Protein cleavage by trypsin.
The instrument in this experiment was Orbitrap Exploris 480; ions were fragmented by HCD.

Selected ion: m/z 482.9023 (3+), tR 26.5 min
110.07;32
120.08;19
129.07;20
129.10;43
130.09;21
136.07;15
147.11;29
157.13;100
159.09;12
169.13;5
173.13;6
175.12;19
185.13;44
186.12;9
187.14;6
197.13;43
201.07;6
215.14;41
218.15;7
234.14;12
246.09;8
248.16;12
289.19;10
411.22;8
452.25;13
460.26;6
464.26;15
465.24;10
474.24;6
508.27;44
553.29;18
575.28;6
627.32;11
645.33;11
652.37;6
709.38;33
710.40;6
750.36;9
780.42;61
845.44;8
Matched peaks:
* 147.11 = y1
* 248.16 = y2
* 411.22 = y3
* 508.27 = y4
* 645.33 = y5
* 845.44 = y7
* 129.10 = y1-H2O
* 130.09 = y1-NH3
* 627.32 = y5-H2O
* 215.14 = a2
* 110.07 = imm(H)
* 136.07 = imm(Y)
Best hit: EIMNNSIHPYTK
Confidence in the match: 99%
Lower-ranked matches: none found
Calculated mass: 1445.6973 Da
Matched intensity: 35%
Precursor neutral mass: 1445.685 Da
Probably mixed in: ALAGVTYAAK (2+), giving b2 185.13, y2 218.15, y3 289.19, y4 452.25, y5 553.29, y7 709.38, y8 780.42